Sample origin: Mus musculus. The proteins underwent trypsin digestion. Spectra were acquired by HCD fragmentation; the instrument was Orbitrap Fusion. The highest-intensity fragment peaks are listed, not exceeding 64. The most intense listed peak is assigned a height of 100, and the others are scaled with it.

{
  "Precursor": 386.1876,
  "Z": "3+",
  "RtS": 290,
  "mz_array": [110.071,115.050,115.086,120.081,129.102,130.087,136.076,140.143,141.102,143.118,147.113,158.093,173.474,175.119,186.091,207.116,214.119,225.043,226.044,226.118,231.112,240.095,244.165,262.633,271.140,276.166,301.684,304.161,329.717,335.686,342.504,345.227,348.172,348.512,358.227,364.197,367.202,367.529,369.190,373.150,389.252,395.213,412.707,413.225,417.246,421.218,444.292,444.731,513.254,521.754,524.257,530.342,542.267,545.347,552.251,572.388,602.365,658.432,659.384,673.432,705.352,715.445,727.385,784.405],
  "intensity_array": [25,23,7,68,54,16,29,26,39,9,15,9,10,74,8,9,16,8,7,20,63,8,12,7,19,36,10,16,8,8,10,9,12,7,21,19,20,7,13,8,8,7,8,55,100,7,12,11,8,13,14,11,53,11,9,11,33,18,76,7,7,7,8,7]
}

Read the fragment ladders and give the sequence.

Neutral mass 1155.541 Da (precursor m/z 386.1876, 3+).

The y-ion series, read from the C-terminus, with a start of 19.018 (water plus a proton):
y1 175.119: +156.101 = R
y2 276.166: +101.047 = T
y3 413.225: +137.059 = H
y4 542.267: +129.042 = E
y(n) 784.405: +242.138 = a gap (could be E + L/I, or K + N, in either order)
Step from the final y ion to the whole peptide (MH+): 372.14 = a gap consistent with W + W

These singly charged ions give only part of the sequence: (372.14 Da)(242.138 Da)EHTR.

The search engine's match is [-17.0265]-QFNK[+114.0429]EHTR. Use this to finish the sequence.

- [-17.0265]-QFN: calculated 372.143, observed 372.14
- K[+114.0429]: calculated 242.138, observed 242.138
Peptide mass: 1155.542 Da (calculated).

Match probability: 99%
Peak labels:
mz,ion
175.12,y1
276.17,y2
413.23,y3
207.12,y3²⁺
542.27,y4
784.41,y5
373.15,b3
158.09,y1-NH3
395.21,y3-H2O
524.26,y4-H2O
262.63,y4-H2O²⁺
231.11,a2
110.07,immonium H
120.08,immonium F